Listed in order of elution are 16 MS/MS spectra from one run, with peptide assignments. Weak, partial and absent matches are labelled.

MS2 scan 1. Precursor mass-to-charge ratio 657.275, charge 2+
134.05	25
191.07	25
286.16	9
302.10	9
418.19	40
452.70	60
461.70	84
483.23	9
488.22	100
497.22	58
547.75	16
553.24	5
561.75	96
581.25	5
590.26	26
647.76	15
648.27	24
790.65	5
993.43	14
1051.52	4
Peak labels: -
First choice: unknown

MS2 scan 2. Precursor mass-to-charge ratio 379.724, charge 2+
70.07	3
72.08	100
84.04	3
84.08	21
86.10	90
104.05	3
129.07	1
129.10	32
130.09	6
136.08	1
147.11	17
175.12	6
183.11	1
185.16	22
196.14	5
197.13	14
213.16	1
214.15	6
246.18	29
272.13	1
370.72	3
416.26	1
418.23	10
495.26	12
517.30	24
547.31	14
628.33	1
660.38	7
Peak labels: 72.08 -> Imm-V; 84.04 -> Imm-Q-NH3; 84.08 -> Imm-K-NH3; 86.10 -> Imm-L/I; 129.10 -> y1-H2O; 130.09 -> y1-NH3; 147.11 -> y1; 185.16 -> IV-CO internal; 213.16 -> IV internal; 214.15 -> a2; 246.18 -> y2; 370.72 -> prec-H2O^2; 418.23 -> y4; 495.26 -> b5-H2O; 517.30 -> y5
First choice: QIVGDVK - 0.80

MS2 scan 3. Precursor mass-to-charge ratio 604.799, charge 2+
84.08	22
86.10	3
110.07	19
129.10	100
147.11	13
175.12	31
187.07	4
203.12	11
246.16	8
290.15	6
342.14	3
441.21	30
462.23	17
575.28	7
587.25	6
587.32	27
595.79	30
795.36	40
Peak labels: 84.08 -> Imm-K-NH3; 175.12 -> y1; 187.07 -> b2; 246.16 -> y2; 462.23 -> y8^2; 575.28 -> y5; 595.79 -> prec-H2O^2; 795.36 -> y7
First choice: EGVKGYAEEAR - 0.95

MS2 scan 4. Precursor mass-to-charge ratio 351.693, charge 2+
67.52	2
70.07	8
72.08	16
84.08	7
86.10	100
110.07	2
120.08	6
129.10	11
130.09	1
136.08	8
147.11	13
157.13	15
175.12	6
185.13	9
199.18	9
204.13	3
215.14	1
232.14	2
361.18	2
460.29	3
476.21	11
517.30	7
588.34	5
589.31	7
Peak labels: 72.08 -> Imm-V; 84.08 -> Imm-K-NH3; 129.10 -> y1-H2O; 130.09 -> y1-NH3; 147.11 -> y1; 517.30 -> y5; 588.34 -> y6
First choice: NAGDVVK - 0.85

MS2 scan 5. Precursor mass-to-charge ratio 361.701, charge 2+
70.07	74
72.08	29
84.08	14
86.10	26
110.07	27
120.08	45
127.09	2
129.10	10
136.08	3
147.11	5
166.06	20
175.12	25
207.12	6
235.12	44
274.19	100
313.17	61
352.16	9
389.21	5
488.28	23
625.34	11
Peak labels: -
First choice: unknown

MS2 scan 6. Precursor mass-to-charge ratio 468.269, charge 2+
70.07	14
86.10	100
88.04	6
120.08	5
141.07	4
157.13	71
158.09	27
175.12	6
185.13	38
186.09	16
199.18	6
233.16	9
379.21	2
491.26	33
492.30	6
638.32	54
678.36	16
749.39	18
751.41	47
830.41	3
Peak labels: 86.10 -> Imm-L/I; 120.08 -> Imm-F; 157.13 -> a2; 158.09 -> y1-NH3; 175.12 -> y1; 185.13 -> b2; 491.26 -> y4; 638.32 -> y5; 751.41 -> y6
First choice: AIIFTNTR - 0.85

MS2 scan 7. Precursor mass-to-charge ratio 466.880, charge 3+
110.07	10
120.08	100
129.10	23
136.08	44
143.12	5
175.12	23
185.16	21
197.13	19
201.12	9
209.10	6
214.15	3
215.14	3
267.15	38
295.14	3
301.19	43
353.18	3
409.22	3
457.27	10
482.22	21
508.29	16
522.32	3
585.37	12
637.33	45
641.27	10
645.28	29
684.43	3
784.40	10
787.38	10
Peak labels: 110.07 -> Imm-H; 120.08 -> Imm-F; 136.08 -> Imm-Y; 175.12 -> y1; 209.10 -> b2; 482.22 -> y3; 641.27 -> b6; 645.28 -> y4
First choice: AHPDGYLYC(cam)FR - 0.85

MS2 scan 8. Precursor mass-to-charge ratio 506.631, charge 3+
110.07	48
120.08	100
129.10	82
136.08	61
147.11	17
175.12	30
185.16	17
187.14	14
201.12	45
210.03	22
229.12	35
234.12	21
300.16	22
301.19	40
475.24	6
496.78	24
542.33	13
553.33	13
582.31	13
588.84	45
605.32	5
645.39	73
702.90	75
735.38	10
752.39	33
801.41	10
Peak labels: 175.12 -> y1; 201.12 -> a2; 229.12 -> b2; 300.16 -> DLA internal; 496.78 -> y8^2; 553.33 -> y9^2; 588.84 -> y10^2; 645.39 -> y11^2; 702.90 -> y12^2
First choice: IDLALPERQPLPR - 0.65 or IDLALPERQPIPR - 0.30
These differ only by I and L, which have the same mass.

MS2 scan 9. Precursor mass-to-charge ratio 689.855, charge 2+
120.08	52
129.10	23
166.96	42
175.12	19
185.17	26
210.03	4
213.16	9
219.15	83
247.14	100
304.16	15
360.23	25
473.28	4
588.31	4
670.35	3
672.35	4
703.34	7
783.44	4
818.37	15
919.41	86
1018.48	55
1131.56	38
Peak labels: -
First choice: no peptide assigned

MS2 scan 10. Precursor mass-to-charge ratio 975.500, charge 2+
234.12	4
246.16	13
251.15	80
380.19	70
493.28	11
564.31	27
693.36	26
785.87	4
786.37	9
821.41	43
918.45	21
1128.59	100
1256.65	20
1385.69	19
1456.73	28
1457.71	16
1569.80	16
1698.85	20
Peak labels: -
First choice: no peptide assigned

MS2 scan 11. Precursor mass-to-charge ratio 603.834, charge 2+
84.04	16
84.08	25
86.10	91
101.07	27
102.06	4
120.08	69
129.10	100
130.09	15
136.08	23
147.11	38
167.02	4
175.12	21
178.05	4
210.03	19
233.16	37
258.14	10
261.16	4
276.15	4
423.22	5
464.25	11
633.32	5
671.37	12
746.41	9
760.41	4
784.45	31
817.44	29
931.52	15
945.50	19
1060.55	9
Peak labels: 84.04 -> Imm-E-H2O; 84.08 -> Imm-K-NH3; 86.10 -> Imm-L/I; 102.06 -> Imm-E; 120.08 -> Imm-F; 129.10 -> y1-H2O; 130.09 -> y1-NH3; 147.11 -> y1; 233.16 -> IF-CO internal; 258.14 -> y2-H2O; 261.16 -> IF internal; 276.15 -> y2; 423.22 -> y3; 671.37 -> b6; 784.45 -> b7; 931.52 -> b8; 1060.55 -> b9
First choice: NRVLGMIFEK - 0.80

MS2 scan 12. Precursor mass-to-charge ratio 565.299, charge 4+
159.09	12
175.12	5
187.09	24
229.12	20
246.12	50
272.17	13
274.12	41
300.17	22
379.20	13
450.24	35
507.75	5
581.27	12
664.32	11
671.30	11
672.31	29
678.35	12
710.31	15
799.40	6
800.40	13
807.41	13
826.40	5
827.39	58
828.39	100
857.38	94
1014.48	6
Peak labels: 159.09 -> Imm-W; 175.12 -> y1; 272.17 -> a2; 300.17 -> b2; 507.75 -> b9^2; 664.32 -> b12-NH3^2; 826.40 -> b7; 1014.48 -> b9
First choice: WLGKPDEGMKAMLQEQLKR - 0.60

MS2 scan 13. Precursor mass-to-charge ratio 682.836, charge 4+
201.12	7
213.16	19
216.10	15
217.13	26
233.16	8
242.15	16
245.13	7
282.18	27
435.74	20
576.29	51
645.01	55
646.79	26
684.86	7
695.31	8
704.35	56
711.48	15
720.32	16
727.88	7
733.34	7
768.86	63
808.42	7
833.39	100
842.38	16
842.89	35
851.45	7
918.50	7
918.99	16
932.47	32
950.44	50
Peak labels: 213.16 -> LV internal; 217.13 -> a2; 242.15 -> QL internal; 245.13 -> b2; 576.29 -> y4; 704.35 -> y5; 733.34 -> b12^2; 768.86 -> b13^2; 833.39 -> y6; 842.38 -> b14^2; 932.47 -> y7
First choice: FPPFNQMEHSHLAFLVEQC(cam)QLR - 0.90

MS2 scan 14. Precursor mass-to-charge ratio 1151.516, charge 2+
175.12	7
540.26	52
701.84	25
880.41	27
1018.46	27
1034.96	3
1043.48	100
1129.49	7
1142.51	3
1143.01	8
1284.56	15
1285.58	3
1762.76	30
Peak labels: 175.12 -> y1; 540.26 -> y4; 701.84 -> y11^2; 880.41 -> y14^2; 1018.46 -> y8; 1034.96 -> y17-NH3^2; 1043.48 -> y17^2; 1142.51 -> prec-H2O^2; 1143.01 -> prec-NH3^2; 1284.56 -> b11; 1762.76 -> b15
First choice: TDNPDELDRLDSLYDYMAR - 0.90

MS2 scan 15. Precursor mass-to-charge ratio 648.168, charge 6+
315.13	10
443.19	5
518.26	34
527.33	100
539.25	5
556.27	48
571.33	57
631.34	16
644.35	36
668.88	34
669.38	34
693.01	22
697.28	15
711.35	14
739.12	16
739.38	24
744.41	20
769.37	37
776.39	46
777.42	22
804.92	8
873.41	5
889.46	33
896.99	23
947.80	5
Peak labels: -
First choice: not identified

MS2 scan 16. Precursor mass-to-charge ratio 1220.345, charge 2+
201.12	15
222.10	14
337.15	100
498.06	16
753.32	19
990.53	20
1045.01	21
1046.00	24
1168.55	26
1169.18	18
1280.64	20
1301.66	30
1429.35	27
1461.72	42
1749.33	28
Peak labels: -
First choice: none found

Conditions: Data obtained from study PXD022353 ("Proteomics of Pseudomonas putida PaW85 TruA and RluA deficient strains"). The sample is from Pseudomonas putida KT2440. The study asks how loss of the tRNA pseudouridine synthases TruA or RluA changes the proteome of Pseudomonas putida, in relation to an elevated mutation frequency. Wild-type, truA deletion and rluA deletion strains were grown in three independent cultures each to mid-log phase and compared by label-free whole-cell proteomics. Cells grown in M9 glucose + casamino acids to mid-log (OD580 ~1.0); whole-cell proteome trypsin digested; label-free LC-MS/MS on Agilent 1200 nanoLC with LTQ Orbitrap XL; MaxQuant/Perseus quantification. Experimental condition: strain: PaW85 (KT2440 isogenic); material: whole cells; genotype: wild type; medium: M9 glucose + casamino acids; time: mid-log phase. The protease used was trypsin. The mass spectrometer was LTQ Orbitrap XL.